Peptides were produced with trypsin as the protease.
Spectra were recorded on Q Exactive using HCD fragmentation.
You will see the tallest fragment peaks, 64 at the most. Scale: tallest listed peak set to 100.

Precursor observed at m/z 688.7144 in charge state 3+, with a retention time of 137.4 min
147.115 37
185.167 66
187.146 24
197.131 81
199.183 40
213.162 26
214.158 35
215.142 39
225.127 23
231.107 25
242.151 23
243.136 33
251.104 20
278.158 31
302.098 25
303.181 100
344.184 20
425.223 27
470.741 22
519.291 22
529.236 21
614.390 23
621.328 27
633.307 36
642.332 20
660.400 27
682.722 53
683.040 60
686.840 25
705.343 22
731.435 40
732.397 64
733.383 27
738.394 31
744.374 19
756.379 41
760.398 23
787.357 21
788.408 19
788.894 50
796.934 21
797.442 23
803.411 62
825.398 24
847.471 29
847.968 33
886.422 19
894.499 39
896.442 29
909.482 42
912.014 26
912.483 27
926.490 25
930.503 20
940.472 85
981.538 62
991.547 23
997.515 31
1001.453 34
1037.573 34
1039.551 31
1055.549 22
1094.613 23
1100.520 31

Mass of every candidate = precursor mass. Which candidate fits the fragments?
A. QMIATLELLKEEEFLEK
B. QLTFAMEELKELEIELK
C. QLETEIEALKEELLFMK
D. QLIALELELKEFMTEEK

QLETEIEALKEELLFMK (C). Matched b and y ions: 1 for A, 2 for B, 9 for C and 2 for D.

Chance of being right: 99%
Peak annotations: 147.115 -> y1 | 214.158 -> a2 | 225.127 -> b2-NH3 | 242.151 -> b2 | 278.158 -> y2 | 344.184 -> int(LET) | 425.223 -> y3 | 519.291 -> y8^2 | 683.040 -> precursor-NH3^3 | 796.934 -> y13^2 | 797.442 -> y13^2 iso1 | 825.398 -> b7-H2O | 847.471 -> y14^2 | 847.968 -> y14^2 iso1 | 896.442 -> b8-H2O | 909.482 -> y7 | 1037.573 -> y8